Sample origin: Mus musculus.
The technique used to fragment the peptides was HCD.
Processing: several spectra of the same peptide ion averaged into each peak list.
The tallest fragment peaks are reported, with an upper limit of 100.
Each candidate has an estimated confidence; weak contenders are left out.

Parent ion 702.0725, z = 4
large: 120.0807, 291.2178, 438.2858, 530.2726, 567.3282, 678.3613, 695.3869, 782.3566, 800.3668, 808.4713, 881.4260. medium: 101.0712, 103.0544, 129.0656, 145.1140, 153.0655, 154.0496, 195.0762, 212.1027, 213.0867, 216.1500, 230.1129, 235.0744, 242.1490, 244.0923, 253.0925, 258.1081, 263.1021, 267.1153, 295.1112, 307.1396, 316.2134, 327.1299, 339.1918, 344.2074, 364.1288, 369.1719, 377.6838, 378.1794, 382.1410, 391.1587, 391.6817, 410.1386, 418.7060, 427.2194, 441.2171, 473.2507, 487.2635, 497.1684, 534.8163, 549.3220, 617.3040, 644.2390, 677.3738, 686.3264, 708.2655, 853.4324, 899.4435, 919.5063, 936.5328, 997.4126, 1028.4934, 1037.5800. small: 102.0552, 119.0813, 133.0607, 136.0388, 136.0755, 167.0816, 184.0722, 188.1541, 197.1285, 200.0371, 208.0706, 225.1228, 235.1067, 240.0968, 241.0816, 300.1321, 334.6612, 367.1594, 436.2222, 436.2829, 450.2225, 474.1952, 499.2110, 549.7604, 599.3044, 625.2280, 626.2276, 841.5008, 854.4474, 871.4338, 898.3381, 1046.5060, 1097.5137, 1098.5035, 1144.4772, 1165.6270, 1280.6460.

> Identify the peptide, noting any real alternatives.
1. (itraq4)-AGAEGSS(ph)NVFSM(ox)FDQTQIQEFK(itraq4) (90%)
2. (itraq4)-AGAEGS(ph)SNVFSM(ox)FDQTQIQEFK(itraq4) (5%)
Too few site-determining ions to place the modification firmly.

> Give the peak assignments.
120.0807 [immonium F], 438.2858 [y2], 291.2178 [y1], 530.2726 [b5], 678.3613 [y4-NH3], 567.3282 [y3], 695.3869 [y4], 800.3668 [b8-H3PO4], 808.4713 [y5], 473.2507 [b4], 549.3220 [y3-H2O], 101.0712 [immonium Q], 344.2074 [b3], 677.3738 [y4-H2O], 235.0744 [internal-SM(ox)], 230.1129 [internal-QT], 686.3264 [b7-H3PO4], 339.1918 [y4-H2O²⁺], 212.1027 [internal-QT-H2O], 899.4435 [b9-H3PO4], 997.4126 [b9], 382.1410 [internal-FSM(ox)], 617.3040 [b6], 1037.5800 [y7], 497.1684 [internal-SM(ox)FD], 936.5328 [y6], 919.5063 [y6-NH3], 258.1081 [internal-QE], 263.1021 [internal-FD], 242.1490 [internal-QI], 410.1386 [internal-M(ox)FD], 364.1288 [internal-FSM(ox)-H2O], 244.0923 [internal-DQ], 316.2134 [a3], 129.0656 [internal-GA], 267.1153 [internal-M(ox)F-CO], 295.1112 [internal-M(ox)F], 391.1587 [internal-FDQ], 216.1500 [b1], 240.0968 [internal-QE-H2O], 898.3381 [b8], 1046.5060 [b10-H3PO4], 235.1067 [internal-FS], 102.0552 [immonium E], 1165.6270 [y8], 1144.4772 [b10], 188.1541 [a1]